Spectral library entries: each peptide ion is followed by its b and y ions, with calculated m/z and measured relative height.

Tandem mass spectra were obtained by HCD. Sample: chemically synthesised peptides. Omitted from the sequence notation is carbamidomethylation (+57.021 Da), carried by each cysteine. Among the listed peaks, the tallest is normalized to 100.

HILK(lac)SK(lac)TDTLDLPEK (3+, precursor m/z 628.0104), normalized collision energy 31
m/z=147.113, I=37 [y1]
m/z=187.108, I=9 [y3²⁺]
m/z=251.150, I=31 [b2]
m/z=276.155, I=2 [y2]
m/z=282.679, I=2 [b4²⁺]
m/z=301.163, I=8 [y5²⁺]
m/z=364.234, I=18 [b3]
m/z=373.208, I=100 [y3]
m/z=408.229, I=4 [y7²⁺]
m/z=426.253, I=3 [b6²⁺]
m/z=476.777, I=9 [b7²⁺]
m/z=486.292, I=34 [y4]
m/z=564.350, I=35 [b4]
m/z=584.814, I=5 [b9²⁺]
m/z=601.319, I=21 [y5]
m/z=651.382, I=15 [b5]
m/z=698.870, I=2 [b11²⁺]
m/z=714.403, I=25 [y6]
m/z=755.412, I=1 [b12²⁺]
m/z=815.451, I=27 [y7]
m/z=816.441, I=14 [y13²⁺]
m/z=851.499, I=14 [b6]
m/z=868.459, I=4 [b14²⁺]
m/z=930.478, I=23 [y8]
m/z=952.546, I=8 [b7]
m/z=1031.526, I=26 [y9]
m/z=1067.573, I=9 [b8]
m/z=1168.621, I=1 [b9]
m/z=1231.642, I=1 [y10]
m/z=1396.732, I=5 [b11]

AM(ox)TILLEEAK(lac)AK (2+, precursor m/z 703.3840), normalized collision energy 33
m/z=147.113, I=16 [y1]
m/z=218.150, I=14 [y2]
m/z=219.080, I=52 [b2]
m/z=320.127, I=49 [b3]
m/z=418.266, I=27 [y3]
m/z=433.212, I=12 [b4]
m/z=489.303, I=25 [y4]
m/z=546.296, I=3 [b5]
m/z=618.346, I=25 [y5]
m/z=659.380, I=1 [b6]
m/z=747.388, I=50 [y6]
m/z=860.472, I=77 [y7]
m/z=917.465, I=1 [b8]
m/z=973.556, I=100 [y8]
m/z=988.502, I=6 [b9]
m/z=1086.641, I=23 [y9]
m/z=1187.688, I=47 [y10]

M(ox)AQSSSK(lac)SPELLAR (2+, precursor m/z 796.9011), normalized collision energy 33
m/z=175.119, I=18 [y1]
m/z=219.080, I=13 [b2]
m/z=246.156, I=9 [y2]
m/z=347.138, I=23 [b3]
m/z=359.240, I=7 [y3]
m/z=434.170, I=5 [b4]
m/z=472.324, I=8 [y4]
m/z=601.367, I=1 [y5]
m/z=623.836, I=2 [y11²⁺]
m/z=698.420, I=31 [y6]
m/z=785.452, I=37 [y7]
m/z=985.568, I=14 [y8]
m/z=1072.600, I=22 [y9]
m/z=1159.632, I=31 [y10]
m/z=1246.664, I=100 [y11]
m/z=1374.722, I=11 [y12]
m/z=1445.759, I=3 [y13]

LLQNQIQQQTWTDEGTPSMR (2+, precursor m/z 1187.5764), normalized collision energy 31
m/z=175.119, I=27 [y1]
m/z=227.175, I=12 [b2]
m/z=306.159, I=4 [y2]
m/z=355.234, I=12 [b3]
m/z=393.191, I=4 [y3]
m/z=469.277, I=35 [b4]
m/z=490.244, I=100 [y4]
m/z=591.292, I=12 [y5]
m/z=597.336, I=22 [b5]
m/z=648.313, I=21 [y6]
m/z=710.420, I=18 [b6]
m/z=777.356, I=21 [y7]
m/z=838.478, I=3 [b7]
m/z=892.383, I=20 [y8]
m/z=966.537, I=4 [b8]
m/z=993.431, I=16 [y9]
m/z=1179.510, I=17 [y10]
m/z=1195.643, I=12 [b10]
m/z=1280.558, I=30 [y11]
m/z=1408.616, I=23 [y12]
m/z=1536.675, I=17 [y13]
m/z=1597.797, I=1 [b13]
m/z=1664.733, I=21 [y14]
m/z=1777.817, I=2 [y15]

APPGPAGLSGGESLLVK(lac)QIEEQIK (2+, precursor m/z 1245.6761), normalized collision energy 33
m/z=147.113, I=28 [y1]
m/z=169.097, I=100 [b2]
m/z=260.197, I=26 [y2]
m/z=323.171, I=37 [b4]
m/z=388.255, I=22 [y3]
m/z=517.298, I=42 [y4]
m/z=661.367, I=44 [b8]
m/z=748.399, I=25 [b9]
m/z=1087.599, I=53 [y8]
m/z=1403.753, I=29 [b16]

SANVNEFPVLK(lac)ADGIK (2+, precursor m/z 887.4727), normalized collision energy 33
m/z=147.113, I=6 [y1]
m/z=159.076, I=14 [b2]
m/z=260.197, I=1 [y2]
m/z=273.119, I=44 [b3]
m/z=317.218, I=11 [y3]
m/z=372.188, I=11 [b4]
m/z=432.245, I=8 [y4]
m/z=486.231, I=2 [b5]
m/z=503.282, I=21 [y5]
m/z=506.806, I=3 [y9²⁺]
m/z=580.340, I=1 [y10²⁺]
m/z=615.273, I=9 [b6]
m/z=703.398, I=19 [y6]
m/z=762.342, I=3 [b7]
m/z=816.483, I=16 [y7]
m/z=915.551, I=4 [y8]
m/z=1012.604, I=100 [y9]
m/z=1071.547, I=1 [b10]
m/z=1159.672, I=36 [y10]
m/z=1288.715, I=13 [y11]
m/z=1402.758, I=27 [y12]
m/z=1501.826, I=3 [y13]

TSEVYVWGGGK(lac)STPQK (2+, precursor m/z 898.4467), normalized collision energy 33
m/z=147.113, I=7 [y1]
m/z=189.087, I=16 [b2]
m/z=275.171, I=7 [y2]
m/z=318.130, I=53 [b3]
m/z=372.224, I=73 [y3]
m/z=417.198, I=31 [b4]
m/z=473.272, I=19 [y4]
m/z=559.285, I=2 [y10²⁺]
m/z=560.304, I=16 [y5]
m/z=580.261, I=14 [b5]
m/z=662.314, I=3 [b12²⁺]
m/z=679.330, I=5 [b6]
m/z=760.420, I=5 [y6]
m/z=817.441, I=11 [y7]
m/z=825.394, I=2 [b15²⁺]
m/z=865.409, I=4 [b7]
m/z=874.463, I=19 [y8]
m/z=931.484, I=79 [y9]
m/z=1117.564, I=100 [y10]
m/z=1216.632, I=26 [y11]
m/z=1379.695, I=26 [y12]

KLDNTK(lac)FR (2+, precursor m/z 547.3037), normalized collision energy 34
m/z=175.119, I=10 [y1]
m/z=242.186, I=6 [b2]
m/z=322.187, I=6 [y2]
m/z=357.213, I=7 [b3]
m/z=471.256, I=1 [b4]
m/z=522.303, I=8 [y3]
m/z=572.304, I=1 [b5]
m/z=623.351, I=12 [y4]
m/z=737.394, I=37 [y5]
m/z=772.420, I=1 [b6]
m/z=852.421, I=100 [y6]
m/z=919.488, I=1 [b7]
m/z=965.505, I=83 [y7]